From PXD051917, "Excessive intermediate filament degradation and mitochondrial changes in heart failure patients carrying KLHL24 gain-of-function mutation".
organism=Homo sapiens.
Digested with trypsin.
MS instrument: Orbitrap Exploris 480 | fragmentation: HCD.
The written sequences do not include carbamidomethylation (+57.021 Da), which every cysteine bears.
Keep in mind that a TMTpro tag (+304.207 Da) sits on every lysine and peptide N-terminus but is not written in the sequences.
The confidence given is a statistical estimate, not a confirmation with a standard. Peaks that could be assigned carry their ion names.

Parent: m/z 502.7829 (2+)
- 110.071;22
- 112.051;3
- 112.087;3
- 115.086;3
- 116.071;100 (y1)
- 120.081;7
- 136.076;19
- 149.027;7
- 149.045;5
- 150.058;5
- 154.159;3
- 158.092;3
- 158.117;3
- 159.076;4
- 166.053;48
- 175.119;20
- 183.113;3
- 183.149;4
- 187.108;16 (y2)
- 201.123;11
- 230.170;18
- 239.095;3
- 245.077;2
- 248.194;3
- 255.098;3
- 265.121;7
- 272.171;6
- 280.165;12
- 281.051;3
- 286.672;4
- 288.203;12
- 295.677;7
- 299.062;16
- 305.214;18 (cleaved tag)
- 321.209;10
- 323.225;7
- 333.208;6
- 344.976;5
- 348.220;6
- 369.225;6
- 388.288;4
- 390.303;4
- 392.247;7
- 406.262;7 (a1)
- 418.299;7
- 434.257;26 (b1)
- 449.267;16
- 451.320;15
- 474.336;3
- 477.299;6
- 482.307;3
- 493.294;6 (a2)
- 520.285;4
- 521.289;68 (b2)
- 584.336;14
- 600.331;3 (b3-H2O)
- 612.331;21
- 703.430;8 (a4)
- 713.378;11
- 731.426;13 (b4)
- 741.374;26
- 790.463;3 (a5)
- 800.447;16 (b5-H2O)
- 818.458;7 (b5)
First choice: ESPLSAP
Reliability: probable, 95%
Mods: only the fixed ones
Chemical formula: C38[13C]7H74N8[15N]2O15
Bond coverage: 5 of 6
Measured neutral mass: 1003.551 Da
Residues the ladder does not order: P3-L4